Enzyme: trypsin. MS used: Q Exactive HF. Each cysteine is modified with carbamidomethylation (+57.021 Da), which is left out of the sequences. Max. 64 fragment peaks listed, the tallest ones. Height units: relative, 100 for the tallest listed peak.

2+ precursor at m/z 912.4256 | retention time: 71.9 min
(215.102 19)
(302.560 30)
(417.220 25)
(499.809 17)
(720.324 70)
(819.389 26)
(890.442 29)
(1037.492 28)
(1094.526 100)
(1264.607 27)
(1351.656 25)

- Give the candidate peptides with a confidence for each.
  VDEESGLGFAVSTDANGR
Chance of being right: 99%

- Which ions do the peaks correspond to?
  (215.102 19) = b2
(302.560 30) = ?
(417.220 25) = y4
(499.809 17) = ?
(720.324 70) = y7
(819.389 26) = y8
(890.442 29) = y9
(1037.492 28) = y10
(1094.526 100) = y11
(1264.607 27) = y13
(1351.656 25) = y14

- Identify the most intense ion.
  You are looking at y11 at m/z 1094.526, which corresponds to the last 11 residues (GFAVSTDANGR), charge 1+.